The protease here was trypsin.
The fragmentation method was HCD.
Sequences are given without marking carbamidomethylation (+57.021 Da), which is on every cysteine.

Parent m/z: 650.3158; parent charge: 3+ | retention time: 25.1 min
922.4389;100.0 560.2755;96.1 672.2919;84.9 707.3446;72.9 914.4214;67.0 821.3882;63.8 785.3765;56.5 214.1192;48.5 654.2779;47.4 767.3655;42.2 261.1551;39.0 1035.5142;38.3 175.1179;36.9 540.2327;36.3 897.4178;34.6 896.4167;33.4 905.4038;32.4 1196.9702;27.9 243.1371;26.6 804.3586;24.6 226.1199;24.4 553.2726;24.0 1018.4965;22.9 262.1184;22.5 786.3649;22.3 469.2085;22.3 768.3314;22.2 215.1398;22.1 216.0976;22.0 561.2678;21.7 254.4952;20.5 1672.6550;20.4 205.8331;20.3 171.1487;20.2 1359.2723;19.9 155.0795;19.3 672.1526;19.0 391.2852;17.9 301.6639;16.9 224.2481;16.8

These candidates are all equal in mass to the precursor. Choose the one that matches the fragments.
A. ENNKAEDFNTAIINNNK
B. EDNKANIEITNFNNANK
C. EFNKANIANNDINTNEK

Answer: B, EDNKANIEITNFNNANK.

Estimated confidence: very high, 99%
Explained peaks: 261.1551 y2, 560.2755 y5, 707.3446 y6, 821.3882 y7, 922.4389 y8, 1035.5142 y9, 672.2919 b6, 785.3765 b7, 914.4214 b8, 804.3586 y7-NH3, 905.4038 y8-NH3, 1018.4965 y9-NH3, 654.2779 b6-H2O, 767.3655 b7-H2O, 896.4167 b8-H2O, 215.1398 IT internal, 216.0976 TN internal, 243.1371 IE internal, 262.1184 NF internal, 897.4178 b8-H2O M+1